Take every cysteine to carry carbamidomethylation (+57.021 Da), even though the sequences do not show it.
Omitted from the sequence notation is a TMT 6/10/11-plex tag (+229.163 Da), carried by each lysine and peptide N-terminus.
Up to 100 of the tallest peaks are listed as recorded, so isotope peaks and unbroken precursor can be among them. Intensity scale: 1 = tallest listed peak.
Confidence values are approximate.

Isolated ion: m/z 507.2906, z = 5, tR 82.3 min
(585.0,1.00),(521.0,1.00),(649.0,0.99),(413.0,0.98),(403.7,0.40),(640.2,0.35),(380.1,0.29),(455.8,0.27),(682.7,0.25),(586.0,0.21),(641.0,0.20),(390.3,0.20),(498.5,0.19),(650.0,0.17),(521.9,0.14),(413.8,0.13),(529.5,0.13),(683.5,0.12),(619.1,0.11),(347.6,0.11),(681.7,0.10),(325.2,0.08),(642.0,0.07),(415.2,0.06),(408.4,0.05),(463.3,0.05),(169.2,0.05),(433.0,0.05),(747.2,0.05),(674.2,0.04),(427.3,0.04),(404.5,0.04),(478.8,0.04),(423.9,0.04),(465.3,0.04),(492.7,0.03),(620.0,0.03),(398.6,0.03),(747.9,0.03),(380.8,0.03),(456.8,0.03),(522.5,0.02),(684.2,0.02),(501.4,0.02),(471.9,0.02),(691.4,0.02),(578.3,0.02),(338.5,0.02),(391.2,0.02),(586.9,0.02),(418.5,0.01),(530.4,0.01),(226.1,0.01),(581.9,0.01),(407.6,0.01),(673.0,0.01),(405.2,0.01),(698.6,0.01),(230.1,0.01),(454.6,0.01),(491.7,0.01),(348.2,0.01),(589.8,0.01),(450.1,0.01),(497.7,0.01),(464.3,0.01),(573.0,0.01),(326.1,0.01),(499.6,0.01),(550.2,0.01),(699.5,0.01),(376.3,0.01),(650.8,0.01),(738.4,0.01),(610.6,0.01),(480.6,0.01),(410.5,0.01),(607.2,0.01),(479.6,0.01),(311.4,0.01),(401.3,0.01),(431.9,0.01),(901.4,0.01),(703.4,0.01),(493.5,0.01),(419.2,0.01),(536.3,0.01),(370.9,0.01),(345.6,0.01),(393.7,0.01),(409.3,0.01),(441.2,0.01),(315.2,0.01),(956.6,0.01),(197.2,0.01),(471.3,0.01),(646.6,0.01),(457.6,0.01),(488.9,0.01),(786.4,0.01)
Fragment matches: 380.8 is y4++ | 478.8 is y6++ +PV | 585.0 is y8++ +PD | 390.3 is y8+++ | 649.0 is y9++ +Q | 433.0 is y9+++ | 747.2 is y11++ +PV | 498.5 is y11+++ | 408.4 is b3++ +DKL | 521.0 is b5++ +PQ | 619.1 is b7++ +PV | 682.7 is b8++ +Q
Proposed peptides:
* DKLPQPVQPDPVSHCK, probability 0.90
Chemical formula: C104[13C]12H189N26[15N]3O31S
Mass error: +1.1 ppm
Matched intensity: 45%
Bonds covered: 6 of 15
Source protein: Integrin beta-1 (ITGB1, P05556)
Species: Homo sapiens
Residues the ladder does not order: D1-L3, P4-Q5, P6-V7, P9-D10, P11-V12, S13-K16

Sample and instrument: The sample comes from Homo sapiens. The peptides result from digestion with trypsin. The instrument was Orbitrap Fusion, and the fragmentation method was CID. Fragment masses are of low resolution, good to about 0.5 m/z.